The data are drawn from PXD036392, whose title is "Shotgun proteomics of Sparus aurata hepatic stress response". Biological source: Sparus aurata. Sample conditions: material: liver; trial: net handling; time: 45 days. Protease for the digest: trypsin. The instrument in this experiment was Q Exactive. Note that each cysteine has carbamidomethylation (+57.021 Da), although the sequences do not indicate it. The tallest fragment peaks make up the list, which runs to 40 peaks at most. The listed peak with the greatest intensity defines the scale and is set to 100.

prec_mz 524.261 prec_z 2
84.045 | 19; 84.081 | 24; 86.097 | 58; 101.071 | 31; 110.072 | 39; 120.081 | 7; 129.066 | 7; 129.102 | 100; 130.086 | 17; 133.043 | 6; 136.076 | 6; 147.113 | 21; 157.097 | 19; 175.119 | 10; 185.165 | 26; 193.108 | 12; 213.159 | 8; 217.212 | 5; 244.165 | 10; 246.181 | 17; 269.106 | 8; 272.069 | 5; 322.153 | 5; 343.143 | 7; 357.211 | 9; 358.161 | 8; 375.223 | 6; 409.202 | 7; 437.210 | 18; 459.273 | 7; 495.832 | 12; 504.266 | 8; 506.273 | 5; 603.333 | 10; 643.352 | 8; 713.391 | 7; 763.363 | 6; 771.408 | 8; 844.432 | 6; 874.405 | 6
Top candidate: GVQCVEEVK
Estimated confidence: 0.99
Modified residues: only the fixed ones
Elemental formula: C43H74N12O16S
Calculated monoisotopic mass: 1046.5066 Da
Species: Sparus aurata
Observed mass: 1046.507 Da
Stretches of unproven order: G1-V2
Labelled peaks: y1 at 147.113, y2 at 246.181, y3 at 375.223, y4 at 504.266, y5 at 603.333, y6 at 763.363, b2 at 157.097, y1-NH3 at 130.086, y3-H2O at 357.211, y7-H2O++ at 437.210, a2 at 129.102, int. VEE at 358.161, E-H2O immonium at 84.045, K-NH3 immonium at 84.081, Q immonium at 101.071, C(cam) immonium at 133.043